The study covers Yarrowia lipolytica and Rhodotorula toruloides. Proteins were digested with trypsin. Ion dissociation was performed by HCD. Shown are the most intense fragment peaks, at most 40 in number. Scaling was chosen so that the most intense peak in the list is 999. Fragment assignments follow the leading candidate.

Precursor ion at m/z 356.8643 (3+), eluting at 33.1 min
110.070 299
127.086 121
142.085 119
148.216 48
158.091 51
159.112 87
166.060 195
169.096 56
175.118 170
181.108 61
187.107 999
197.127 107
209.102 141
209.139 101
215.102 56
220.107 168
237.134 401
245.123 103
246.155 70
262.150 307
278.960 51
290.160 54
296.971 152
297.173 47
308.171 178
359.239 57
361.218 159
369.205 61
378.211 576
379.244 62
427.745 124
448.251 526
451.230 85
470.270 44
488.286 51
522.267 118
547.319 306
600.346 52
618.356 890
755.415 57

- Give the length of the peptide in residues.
  The peptide has 10 residues.

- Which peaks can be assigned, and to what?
  175.118 y1+ +R, 262.150 y2+ +S, 361.218 y3+ +V, 448.251 y4+ +S, 547.319 y5+ +V, 618.356 y6+ +A, 755.415 y7+ +H, 378.211 y7++, 427.745 y8++ +V, 215.102 b2+ +DV, 451.230 b4+ +VH, 522.267 b5+ +A, 158.091 y1-NH3+, 245.123 y2-NH3+, 600.346 y6-H2O+, 369.205 y7-H2O++, 187.107 a2+, 181.108 int HA-CO, 209.102 int HA, 209.139 int VH-CO, 237.134 int VH, 308.171 int VHA, 110.070 immonium H

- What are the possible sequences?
  DVVHAVSVSR, confident

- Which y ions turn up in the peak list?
  y1, y2, y3, y4, y5, y6, y7 and y8.